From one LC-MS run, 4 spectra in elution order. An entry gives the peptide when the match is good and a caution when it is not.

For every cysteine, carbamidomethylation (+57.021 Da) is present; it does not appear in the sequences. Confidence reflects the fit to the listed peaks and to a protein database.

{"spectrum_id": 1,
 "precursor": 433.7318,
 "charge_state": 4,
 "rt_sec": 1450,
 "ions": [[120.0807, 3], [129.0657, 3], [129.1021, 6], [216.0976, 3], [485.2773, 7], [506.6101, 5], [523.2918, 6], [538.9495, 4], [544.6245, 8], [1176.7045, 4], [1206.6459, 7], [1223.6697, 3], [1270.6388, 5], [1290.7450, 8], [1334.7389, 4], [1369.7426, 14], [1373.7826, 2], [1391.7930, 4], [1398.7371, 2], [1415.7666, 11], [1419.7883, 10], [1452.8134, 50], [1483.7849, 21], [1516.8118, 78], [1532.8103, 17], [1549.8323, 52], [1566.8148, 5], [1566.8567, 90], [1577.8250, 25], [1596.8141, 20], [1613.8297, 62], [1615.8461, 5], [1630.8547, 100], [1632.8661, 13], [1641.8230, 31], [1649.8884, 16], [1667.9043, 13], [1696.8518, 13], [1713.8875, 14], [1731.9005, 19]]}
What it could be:
1. TNTKGKRRGTRYM(ox)F (0.90)
Protein match: Large ribosomal subunit protein eL21 (RPL21, P46778)
Location: 2-15
Peak assignments:
imm F 120.08
b2 216.10
y10-CH4SO 1223.67
y10-NH3 1270.64
a12 1391.79
y11-NH3 1398.74
y11 1415.77
b12 1419.79
y12-CH4SO 1452.81
y12 1516.81
b13 1566.81
y13-CH4SO 1566.86
y13-NH3 1613.83
y13 1630.85
p 1731.90

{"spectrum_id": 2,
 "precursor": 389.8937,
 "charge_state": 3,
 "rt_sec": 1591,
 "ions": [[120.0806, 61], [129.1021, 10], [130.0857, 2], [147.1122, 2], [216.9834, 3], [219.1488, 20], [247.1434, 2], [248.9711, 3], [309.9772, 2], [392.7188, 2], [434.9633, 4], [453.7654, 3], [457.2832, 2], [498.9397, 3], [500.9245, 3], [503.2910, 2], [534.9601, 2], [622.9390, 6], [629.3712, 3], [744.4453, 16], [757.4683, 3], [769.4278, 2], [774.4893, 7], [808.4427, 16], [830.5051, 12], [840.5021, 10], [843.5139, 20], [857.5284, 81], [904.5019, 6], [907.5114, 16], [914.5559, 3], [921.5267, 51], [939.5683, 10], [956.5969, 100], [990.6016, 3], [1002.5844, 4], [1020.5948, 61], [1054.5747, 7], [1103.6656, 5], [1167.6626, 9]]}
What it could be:
1. FVM(ox)KTRRTL (0.85)
2. something unlisted (0.15)
Protein match: Guanine nucleotide-binding protein subunit beta-5 (GNB5, O14775)
Location: 93-101
Peak assignments:
imm F 120.08
a2 219.15
b2 247.14
y5-NH3 629.37
y6-NH3 757.47
y6 774.49
y7-CH4SO 857.53
y7-NH3 904.50
y7 921.53
y8-CH4SO 956.60
y8-H2O 1002.58
y8 1020.59
p 1167.66

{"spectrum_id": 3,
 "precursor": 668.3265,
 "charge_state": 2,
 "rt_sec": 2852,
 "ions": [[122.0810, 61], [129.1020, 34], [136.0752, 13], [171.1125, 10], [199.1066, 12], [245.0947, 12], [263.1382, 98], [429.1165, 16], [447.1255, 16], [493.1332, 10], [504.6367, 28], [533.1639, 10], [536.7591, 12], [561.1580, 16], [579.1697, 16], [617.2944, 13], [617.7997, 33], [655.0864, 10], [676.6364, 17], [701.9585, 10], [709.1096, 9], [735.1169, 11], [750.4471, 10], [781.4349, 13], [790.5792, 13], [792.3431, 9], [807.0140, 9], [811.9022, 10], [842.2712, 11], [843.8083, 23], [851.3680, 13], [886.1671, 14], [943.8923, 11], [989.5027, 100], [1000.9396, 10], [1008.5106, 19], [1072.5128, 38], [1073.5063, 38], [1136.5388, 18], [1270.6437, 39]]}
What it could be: no confident match

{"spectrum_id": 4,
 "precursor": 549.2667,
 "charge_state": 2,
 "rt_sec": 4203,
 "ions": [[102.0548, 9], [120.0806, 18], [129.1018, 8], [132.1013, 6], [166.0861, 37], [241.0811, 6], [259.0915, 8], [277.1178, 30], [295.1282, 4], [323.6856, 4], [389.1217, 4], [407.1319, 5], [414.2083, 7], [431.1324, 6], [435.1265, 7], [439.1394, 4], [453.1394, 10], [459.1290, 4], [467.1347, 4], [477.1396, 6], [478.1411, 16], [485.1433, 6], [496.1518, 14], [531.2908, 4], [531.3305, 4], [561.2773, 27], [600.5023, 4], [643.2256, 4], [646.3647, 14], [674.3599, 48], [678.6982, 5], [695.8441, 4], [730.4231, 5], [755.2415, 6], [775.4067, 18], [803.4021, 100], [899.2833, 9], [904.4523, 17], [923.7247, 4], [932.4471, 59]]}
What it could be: no reliable match

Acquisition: The sample was prepared from Homo sapiens. Conditions of this sample: strain: Jurkat; material: cells; health: T-cell acute lymphoblastic leukemia; treatment: lysis with Triton X-100; dose: 0.113% (w/v); detergent concentration: high relative to critical micelle concentration; extract: HLA class I immunoprecipitation (W6/32); fraction: pooled even fractions. Undigested sample; no protease applied. Analysis was carried out on Orbitrap Fusion Lumos.